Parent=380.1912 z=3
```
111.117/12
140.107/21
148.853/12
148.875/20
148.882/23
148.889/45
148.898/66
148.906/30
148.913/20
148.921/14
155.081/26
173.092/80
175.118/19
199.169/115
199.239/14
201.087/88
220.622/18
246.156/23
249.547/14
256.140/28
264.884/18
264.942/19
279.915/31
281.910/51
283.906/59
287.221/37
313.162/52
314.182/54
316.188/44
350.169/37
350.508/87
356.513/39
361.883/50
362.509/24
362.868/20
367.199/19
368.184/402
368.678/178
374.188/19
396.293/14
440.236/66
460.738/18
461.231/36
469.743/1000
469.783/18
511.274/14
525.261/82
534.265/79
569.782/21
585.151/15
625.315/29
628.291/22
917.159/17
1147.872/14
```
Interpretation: AEK(prop)ENAGHAR
Match confidence: 0.85
Calculated mass: 1137.5527 Da
Precursor mass error: -0.8 ppm
Share of listed intensity explained: 70%
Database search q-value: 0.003
Residues whose order the peaks leave open: K3-E4, G7-H8
Assignments:
a2+	173.09
y1+	175.12
b2+	201.09
y4++	220.62
y2+	246.16
y5++	256.14
y6++	313.16
b6++	350.17
y9+++	356.51
b3-H2O+	367.20
b3-NH3+	368.18
y7-H2O++	368.68
p-H2O+++	374.19
y4+	440.24
y8-H2O++	460.74
y8-NH3++	461.23
y8++	469.74
y5+	511.27
y9-H2O++	525.26
y9++	534.27
p++	569.78
y6+	625.32
b5+	628.29

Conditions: Conditions of this sample: organism: Acanthamoeba castellanii; extract: acid-extracted histones. Proteins were cut into peptides with trypsin. Fragment spectra were generated by CID and measured on Orbitrap Fusion Lumos.